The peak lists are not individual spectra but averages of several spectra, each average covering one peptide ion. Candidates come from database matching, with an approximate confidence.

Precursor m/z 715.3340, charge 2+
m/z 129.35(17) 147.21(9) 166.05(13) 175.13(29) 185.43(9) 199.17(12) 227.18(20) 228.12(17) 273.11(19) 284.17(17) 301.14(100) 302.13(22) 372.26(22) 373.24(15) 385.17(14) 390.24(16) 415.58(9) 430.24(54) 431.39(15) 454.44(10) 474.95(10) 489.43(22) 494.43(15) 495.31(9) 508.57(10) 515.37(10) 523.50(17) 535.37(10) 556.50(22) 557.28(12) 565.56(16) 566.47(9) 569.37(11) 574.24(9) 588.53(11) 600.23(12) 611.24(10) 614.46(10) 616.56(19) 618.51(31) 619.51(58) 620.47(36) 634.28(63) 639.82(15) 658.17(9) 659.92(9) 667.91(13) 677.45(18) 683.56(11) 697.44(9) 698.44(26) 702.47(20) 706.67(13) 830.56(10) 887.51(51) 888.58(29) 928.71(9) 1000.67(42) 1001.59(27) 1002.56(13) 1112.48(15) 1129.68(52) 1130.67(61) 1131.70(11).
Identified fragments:
b2: 301.14
y11²⁺: 634.28
b3: 430.24
y10: 1129.68
y8: 887.51
y9: 1000.67
y1: 175.13
y8 iso1: 888.58
y9 iso1: 1001.59
y6: 702.47
a2 or y2-NH3: 273.11
y5 or y10²⁺: 565.56
b3 iso1: 431.39
y4: 494.43
parent-H2O²⁺: 706.67
b5: 600.23
a4: 515.37
y7: 830.56
Putative IDs: {"YHELGQHAFGDR": "99%"}
Modified residues: none | Chemical formula: C63H88N20O19 | Calculated monoisotopic mass: 1428.6535 Da | Intensity explained: 43% | Backbone bonds with an ion: 8 of 11

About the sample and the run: The biological material was derived from Zea mays. The method of fragmentation was HCD. Low-resolution MS/MS; allow 0.5 m/z on fragment masses.